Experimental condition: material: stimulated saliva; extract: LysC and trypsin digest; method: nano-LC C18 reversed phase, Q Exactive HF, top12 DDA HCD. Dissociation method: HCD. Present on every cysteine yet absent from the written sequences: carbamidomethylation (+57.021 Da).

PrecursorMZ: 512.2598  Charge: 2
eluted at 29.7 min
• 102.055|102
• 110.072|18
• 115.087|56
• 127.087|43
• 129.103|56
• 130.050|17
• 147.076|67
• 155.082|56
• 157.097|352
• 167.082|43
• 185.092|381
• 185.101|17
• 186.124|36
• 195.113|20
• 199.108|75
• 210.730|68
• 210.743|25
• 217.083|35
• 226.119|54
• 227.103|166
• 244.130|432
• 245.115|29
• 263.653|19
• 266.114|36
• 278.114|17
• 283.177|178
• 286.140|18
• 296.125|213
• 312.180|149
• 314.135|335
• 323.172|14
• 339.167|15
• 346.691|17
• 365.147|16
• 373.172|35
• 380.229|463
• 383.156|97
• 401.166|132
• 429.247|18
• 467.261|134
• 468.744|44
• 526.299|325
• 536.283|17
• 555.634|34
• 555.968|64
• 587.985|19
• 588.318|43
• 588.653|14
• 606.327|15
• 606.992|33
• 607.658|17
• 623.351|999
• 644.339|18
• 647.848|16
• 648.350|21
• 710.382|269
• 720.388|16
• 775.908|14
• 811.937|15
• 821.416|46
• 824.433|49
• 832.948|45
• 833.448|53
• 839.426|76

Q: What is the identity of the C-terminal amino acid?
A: Glutamine, written Q.

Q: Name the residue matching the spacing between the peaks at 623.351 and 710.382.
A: The gap amounts to 87.031; the matching residue is serine (S) at residue mass 87.032.

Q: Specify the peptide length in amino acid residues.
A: The peptide is 10 residues long.

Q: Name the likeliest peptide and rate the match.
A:
1. SPQ(+0.98)SPPGKPQ [confident, 99%]

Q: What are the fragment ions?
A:
623.351 → y6
380.229 → internal PPGK
244.130 → y2
185.092 → b2
157.097 → a2
314.135 → b3
526.299 → y5
710.382 → y7
296.125 → b3-H2O
283.177 → internal PGK
227.103 → y2-NH3
312.180 → y6(2+)
401.166 → b4
383.156 → b4-H2O
839.426 → y8
147.076 → y1
155.082 → internal PG
226.119 → y2-H2O
821.416 → y8-H2O
468.744 → y9(2+)
127.087 → internal PG-CO
167.082 → b2-H2O
186.124 → internal GK
373.172 → a4
217.083 → internal Q(+0.98)S
195.113 → internal PP
263.653 → y5(2+)
286.140 → a3
429.247 → y4
346.691 → y7-H2O(2+)
130.050 → y1-NH3
606.327 → y6-NH3
339.167 → internal SPPG